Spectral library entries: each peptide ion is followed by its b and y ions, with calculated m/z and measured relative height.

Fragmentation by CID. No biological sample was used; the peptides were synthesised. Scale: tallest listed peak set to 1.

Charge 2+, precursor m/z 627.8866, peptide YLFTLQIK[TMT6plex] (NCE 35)
277.155 0.08 [b2]
365.755 0.05 [y4(2+)]
376.276 1.00 [y1]
416.279 0.04 [y5(2+)]
424.223 0.06 [b3]
489.360 0.68 [y2]
525.271 0.16 [b4]
546.355 0.05 [y7(2+)]
617.418 0.63 [y3]
638.355 0.13 [b5]
730.502 0.23 [y4]
766.413 0.22 [b6]
831.550 0.20 [y5]
879.497 0.35 [b7]
978.619 0.12 [y6]

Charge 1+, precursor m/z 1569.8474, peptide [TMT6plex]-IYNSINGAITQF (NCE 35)
506.318 0.04 [b2]
620.361 0.11 [b3]
707.393 0.14 [b4]
820.477 0.24 [b5]
934.520 0.33 [b6]
991.541 0.27 [b7]
1062.578 0.92 [b8]
1064.537 0.02 [y10]
1175.662 1.00 [b9]
1227.600 0.02 [y11]
1276.710 0.38 [b10]
1404.768 0.57 [b11]

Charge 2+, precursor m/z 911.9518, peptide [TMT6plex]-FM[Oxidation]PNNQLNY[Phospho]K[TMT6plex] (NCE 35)
376.276 0.22 [y1]
377.239 0.39 [b1]
487.749 0.07 [y5(2+)]
524.274 0.54 [b2]
601.792 0.02 [y7(2+)]
619.305 0.12 [y2]
621.327 0.03 [b3]
650.318 0.05 [y8(2+)]
723.836 0.05 [y9(2+)]
733.348 0.23 [y3]
735.370 0.09 [b4]
846.432 0.31 [y4]
849.413 0.27 [b5]
974.491 0.02 [y5]
977.471 0.11 [b6]
1088.534 0.16 [y6]
1090.555 0.14 [b7]
1202.577 0.17 [y7]
1204.598 0.08 [b8]
1299.630 1.00 [y8]
1446.665 0.08 [y9]
1447.628 0.13 [b9]

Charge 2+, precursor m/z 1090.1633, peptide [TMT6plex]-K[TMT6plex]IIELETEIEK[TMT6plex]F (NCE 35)
523.344 0.16 [y2]
587.428 0.29 [b1]
643.410 0.02 [b7(2+)]
652.387 0.13 [y3]
683.869 0.03 [y9(2+)]
700.512 0.16 [b2]
707.932 0.05 [b8(2+)]
740.411 0.04 [y10(2+)]
764.474 0.03 [b9(2+)]
765.471 0.15 [y4]
796.953 0.25 [y11(2+)]
813.596 0.15 [b3]
828.995 0.12 [b10(2+)]
894.513 0.08 [y5]
942.639 0.35 [b4]
995.561 0.24 [y6]
1007.624 1.00 [b11(2+)]
1055.723 0.10 [b5]
1124.604 0.07 [y7]
1184.766 0.15 [b6]
1237.688 0.17 [y8]
1285.813 0.05 [b7]
1366.730 0.12 [y9]
1414.856 0.16 [b8]
1479.814 0.16 [y10]
1527.940 0.09 [b9]
1592.898 0.14 [y11]
1656.982 0.17 [b10]

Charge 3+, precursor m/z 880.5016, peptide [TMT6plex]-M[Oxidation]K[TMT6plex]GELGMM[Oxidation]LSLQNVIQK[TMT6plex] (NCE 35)
376.276 0.50 [y1]
377.206 0.14 [b1]
504.334 0.50 [y2]
579.856 0.14 [y8(2+)]
611.340 0.14 [b7(2+)]
617.418 1.00 [y3]
684.858 0.14 [b8(2+)]
709.916 0.43 [y10(2+)]
716.487 0.36 [y4]
734.464 0.07 [b2]
741.400 0.43 [b9(2+)]
775.436 0.14 [y11(2+)]
784.916 0.29 [b10(2+)]
791.485 0.07 [b3]
803.947 0.07 [y12(2+)]
830.530 1.00 [y5]
841.458 0.43 [b11(2+)]
905.487 0.43 [b12(2+)]
958.588 0.43 [y6]
962.509 0.50 [b13(2+)]
1012.043 0.93 [b14(2+)]
1068.585 0.36 [b15(2+)]
1071.672 0.21 [y7]
1132.615 0.29 [b16(2+)]
1158.704 0.29 [y8]
1606.886 0.07 [y12]

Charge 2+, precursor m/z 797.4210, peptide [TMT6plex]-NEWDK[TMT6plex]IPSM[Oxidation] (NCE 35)
344.213 0.03 [b1]
350.138 0.09 [y3]
463.222 0.01 [y4]
473.256 0.80 [b2]
566.314 0.15 [b5(2+)]
622.856 0.91 [b6(2+)]
659.335 0.04 [b3]
671.382 0.04 [b7(2+)]
714.898 1.00 [b8(2+)]
774.362 0.35 [b4]
820.480 0.18 [y5]
935.507 0.03 [y6]
1121.586 0.09 [y7]
1131.620 0.06 [b5]
1244.704 0.30 [b6]
1250.629 0.05 [y8]
1428.789 0.02 [b8]

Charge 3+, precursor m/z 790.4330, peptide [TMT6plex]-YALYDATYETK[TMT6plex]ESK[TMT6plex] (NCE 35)
376.276 0.22 [y1]
393.234 0.15 [b1]
463.308 0.04 [y2]
464.271 0.21 [b2]
475.308 0.05 [y4(2+)]
525.832 0.28 [y5(2+)]
577.355 0.22 [b3]
590.353 0.05 [y6(2+)]
592.350 0.01 [y3]
671.885 0.14 [y7(2+)]
722.408 0.11 [y8(2+)]
740.418 0.18 [b4]
757.927 1.00 [y9(2+)]
815.440 0.16 [y10(2+)]
855.445 0.56 [b5]
889.474 0.02 [b11(2+)]
896.972 0.36 [y11(2+)]
926.482 0.11 [b6]
949.608 0.10 [y4]
953.514 0.26 [y12(2+)]
989.033 0.29 [y13(2+)]
997.512 0.19 [b13(2+)]
1027.530 0.12 [b7]
1050.656 0.13 [y5]
1179.698 0.07 [y6]
1190.593 0.04 [b8]
1319.636 0.07 [b9]
1342.762 0.06 [y7]
1420.683 0.02 [b10]
1443.810 0.03 [y8]
1514.847 0.02 [y9]
1629.874 0.01 [y10]

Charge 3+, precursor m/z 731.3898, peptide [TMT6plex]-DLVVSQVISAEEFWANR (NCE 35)
289.162 0.48 [y2]
345.197 0.06 [b1]
360.199 0.64 [y3]
458.281 0.04 [b2]
476.220 0.04 [y7(2+)]
546.278 1.00 [y4]
557.350 0.38 [b3]
656.418 0.54 [b4]
661.330 0.04 [y11(2+)]
693.347 0.82 [y5]
725.360 0.28 [y12(2+)]
743.450 0.04 [b5]
818.410 0.06 [y14(2+)]
822.389 0.50 [y6]
867.944 0.04 [y15(2+)]
871.509 0.38 [b6]
951.432 0.70 [y7]
970.577 0.76 [b7]
1022.469 0.18 [y8]
1083.661 0.62 [b8]
1109.501 0.26 [y9]
1170.693 0.10 [b9]
1222.585 0.12 [y10]
1241.730 0.14 [b10]
1321.654 0.02 [y11]
1370.773 0.02 [b11]

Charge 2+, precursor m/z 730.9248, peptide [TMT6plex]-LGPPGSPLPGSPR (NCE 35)
272.172 0.02 [y2]
343.254 0.34 [b1]
400.276 0.40 [b2]
416.225 0.02 [y4]
482.764 0.02 [y10(2+)]
497.328 0.10 [b3]
513.278 0.28 [y5]
531.291 0.17 [y11(2+)]
626.362 0.02 [y6]
651.403 0.13 [b5]
723.415 0.21 [y7]
738.435 0.12 [b6]
810.447 0.09 [y8]
835.488 0.02 [b7]
867.468 0.07 [y9]
948.572 0.51 [b8]
964.521 0.19 [y10]
1045.624 0.01 [b9]
1061.574 0.54 [y11]
1102.646 0.06 [b10]
1118.595 1.00 [y12]
1189.678 0.11 [b11]
1286.731 0.05 [b12]